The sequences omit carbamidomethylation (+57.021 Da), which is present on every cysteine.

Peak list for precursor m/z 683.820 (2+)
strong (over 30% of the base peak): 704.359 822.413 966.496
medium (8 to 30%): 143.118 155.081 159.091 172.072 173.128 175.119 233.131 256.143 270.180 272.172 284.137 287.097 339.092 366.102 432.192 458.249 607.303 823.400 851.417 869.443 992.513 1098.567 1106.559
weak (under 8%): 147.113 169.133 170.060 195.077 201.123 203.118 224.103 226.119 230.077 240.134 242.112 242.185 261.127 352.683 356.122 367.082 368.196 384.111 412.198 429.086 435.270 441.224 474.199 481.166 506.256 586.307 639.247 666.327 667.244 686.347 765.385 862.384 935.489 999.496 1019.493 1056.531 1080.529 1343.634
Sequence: GNDNPWPQWPR
How sure: very strong, 99%
Other possibilities: none found
Modifications: none; Chemical formula: C62H83N19O17; Calculated mass: 1365.6214 Da; Bonds covered: 8 of 10; Measured neutral mass: 1365.625 Da; Order not shown by the fragments: G1-N2, W6-P7
Assigned peaks: 159.091 -> imm(W), 172.072 -> b2, 175.119 -> y1, 226.119 -> PQ internal, 230.077 -> ND internal, 256.143 -> PW-CO internal, 272.172 -> y2, 284.137 -> PW internal, 287.097 -> b3, 384.111 -> b4-NH3, 412.198 -> WPQ internal, 441.224 -> y3-NH3, 458.249 -> y3, 481.166 -> b5-NH3, 586.307 -> y4, 666.327 -> y5-NH3, 667.244 -> b6-NH3, 869.443 -> y6, 966.496 -> y7, 1080.529 -> y8

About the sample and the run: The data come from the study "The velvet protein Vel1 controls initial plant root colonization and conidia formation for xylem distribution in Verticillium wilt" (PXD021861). Sampled organism(s): Verticillium dahliae JR2. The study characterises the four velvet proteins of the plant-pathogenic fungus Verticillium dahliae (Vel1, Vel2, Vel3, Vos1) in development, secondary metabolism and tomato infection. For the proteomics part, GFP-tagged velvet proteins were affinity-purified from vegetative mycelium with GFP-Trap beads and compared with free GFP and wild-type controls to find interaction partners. Mycelium grown 72 h in potato dextrose medium; lysate GFP-Trap pull-down, glycine elution, chloroform-methanol precipitation, RapiGest, trypsin digestion, StageTip cleanup; nanoLC on PepMap C18 50 cm column, Q Exactive HF, HCD, label-free quantification. Proteins were proteolysed with trypsin. The instrument used was Q Exactive HF. Processing: isotope clusters collapsed and converted to charge 1; other peaks left as measured.